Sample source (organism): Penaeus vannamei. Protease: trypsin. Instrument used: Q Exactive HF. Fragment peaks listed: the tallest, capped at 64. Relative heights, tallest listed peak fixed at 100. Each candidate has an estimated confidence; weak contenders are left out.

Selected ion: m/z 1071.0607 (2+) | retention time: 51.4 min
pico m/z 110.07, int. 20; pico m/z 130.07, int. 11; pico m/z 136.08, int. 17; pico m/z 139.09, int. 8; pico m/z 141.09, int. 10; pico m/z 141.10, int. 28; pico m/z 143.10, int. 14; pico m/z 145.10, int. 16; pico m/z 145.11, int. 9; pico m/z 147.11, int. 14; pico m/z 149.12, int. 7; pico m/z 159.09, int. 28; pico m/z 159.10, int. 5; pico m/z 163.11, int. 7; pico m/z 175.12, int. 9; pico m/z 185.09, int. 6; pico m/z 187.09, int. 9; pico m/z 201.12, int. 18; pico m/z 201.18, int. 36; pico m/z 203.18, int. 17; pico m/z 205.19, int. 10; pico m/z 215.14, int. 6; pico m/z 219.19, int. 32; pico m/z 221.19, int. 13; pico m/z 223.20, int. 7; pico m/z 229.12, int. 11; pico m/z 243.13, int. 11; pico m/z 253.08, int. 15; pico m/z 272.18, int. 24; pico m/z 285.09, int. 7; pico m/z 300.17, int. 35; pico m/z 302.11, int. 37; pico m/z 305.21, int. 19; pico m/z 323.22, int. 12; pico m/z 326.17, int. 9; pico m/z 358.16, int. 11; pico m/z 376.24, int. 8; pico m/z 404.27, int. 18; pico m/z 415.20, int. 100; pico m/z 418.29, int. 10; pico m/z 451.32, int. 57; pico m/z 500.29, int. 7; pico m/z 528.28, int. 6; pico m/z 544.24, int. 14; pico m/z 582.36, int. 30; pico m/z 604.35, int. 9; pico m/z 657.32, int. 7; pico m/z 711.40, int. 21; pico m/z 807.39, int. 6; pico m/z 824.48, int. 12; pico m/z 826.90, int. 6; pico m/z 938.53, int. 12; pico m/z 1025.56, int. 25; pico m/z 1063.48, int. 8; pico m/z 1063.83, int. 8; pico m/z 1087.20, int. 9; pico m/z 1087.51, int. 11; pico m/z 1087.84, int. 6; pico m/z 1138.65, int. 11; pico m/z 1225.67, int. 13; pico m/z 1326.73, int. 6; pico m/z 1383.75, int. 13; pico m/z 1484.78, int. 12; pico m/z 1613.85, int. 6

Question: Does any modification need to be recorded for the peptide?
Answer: Yep: an iTRAQ 8-plex tag on K16.

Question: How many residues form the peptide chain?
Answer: It contains 16 residues.

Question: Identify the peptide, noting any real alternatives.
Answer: IWDIETGTSLSNLEMK[+304.2054] 99%

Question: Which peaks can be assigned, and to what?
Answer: 159.09 is W immonium; 201.12 is SL internal; 215.14 is IE-CO internal; 229.12 is DI internal; 243.13 is IE internal; 272.18 is a(2); 300.17 is b(2); 302.11 is WD internal; 358.16 is DIE internal; 415.20 is b(3); 451.32 is y(1); 528.28 is b(4); 544.24 is WDIE internal; 582.36 is y(2); 657.32 is b(5); 711.40 is y(3); 824.48 is y(4); 938.53 is y(5); 1025.56 is y(6); 1138.65 is y(7); 1225.67 is y(8); 1326.73 is y(9); 1383.75 is y(10); 1484.78 is y(11); 1613.85 is y(12)

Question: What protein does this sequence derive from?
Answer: Eukaryotic translation initiation factor 3 subunit I (C7M84_007780, A0A423TBG6), residues 78 to 93 (other genes whose proteins hold it: 1).

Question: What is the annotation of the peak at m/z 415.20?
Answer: m/z 415.20 represents b(3), namely the first 3 residues (IWD), charge 1+.

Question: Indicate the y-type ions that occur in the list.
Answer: y1, y2, y3, y4, y5, y6, y7, y8, y9, y10, y11 and y12.

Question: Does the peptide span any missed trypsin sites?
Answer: No missed sites.